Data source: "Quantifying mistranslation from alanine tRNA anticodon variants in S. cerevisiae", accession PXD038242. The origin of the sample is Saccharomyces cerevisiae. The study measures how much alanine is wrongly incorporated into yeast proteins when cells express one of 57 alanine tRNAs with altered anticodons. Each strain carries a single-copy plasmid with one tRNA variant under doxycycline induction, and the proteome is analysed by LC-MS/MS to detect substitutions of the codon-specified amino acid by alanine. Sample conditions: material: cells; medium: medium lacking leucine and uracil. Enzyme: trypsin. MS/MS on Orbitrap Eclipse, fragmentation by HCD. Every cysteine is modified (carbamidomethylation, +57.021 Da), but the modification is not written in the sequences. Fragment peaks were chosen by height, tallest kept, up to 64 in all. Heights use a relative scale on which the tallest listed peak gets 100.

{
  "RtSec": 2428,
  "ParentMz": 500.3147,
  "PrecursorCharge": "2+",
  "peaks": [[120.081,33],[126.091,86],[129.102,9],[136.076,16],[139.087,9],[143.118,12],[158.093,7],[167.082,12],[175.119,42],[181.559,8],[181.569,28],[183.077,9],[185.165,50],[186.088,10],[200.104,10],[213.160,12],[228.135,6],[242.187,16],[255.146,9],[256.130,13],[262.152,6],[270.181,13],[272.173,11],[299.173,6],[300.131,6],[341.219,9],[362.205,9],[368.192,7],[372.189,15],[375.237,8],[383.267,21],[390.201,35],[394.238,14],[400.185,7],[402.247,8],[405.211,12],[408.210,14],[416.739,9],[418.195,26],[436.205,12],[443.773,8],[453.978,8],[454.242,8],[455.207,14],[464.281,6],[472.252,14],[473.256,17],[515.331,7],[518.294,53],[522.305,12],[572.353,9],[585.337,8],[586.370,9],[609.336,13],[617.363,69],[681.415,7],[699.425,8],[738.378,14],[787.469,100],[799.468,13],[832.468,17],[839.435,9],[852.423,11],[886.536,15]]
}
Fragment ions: y1 175.119 | y3 405.211 | y4 518.294 | y5 617.363 | y6 787.469 | y6++ 394.238 | y7 886.536 | y7++ 443.773 | b2 213.160 | b3 383.267 | y1-NH3 158.093 | a2 185.165 | imm(K(ac)-NH3) 126.091 | imm(K(ac)) 143.118
Best hit: LVK(ac)VLTER (near certain)
Molecular formula: C45H82N12O13
Error: +2.4 ppm
Intensity explained: 46%
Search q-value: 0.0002
From protein: MIOREX complex component 1 (MRX1, P40050)
Residues: 603-610
Species: Saccharomyces cerevisiae
Precursor neutral mass: 998.615 Da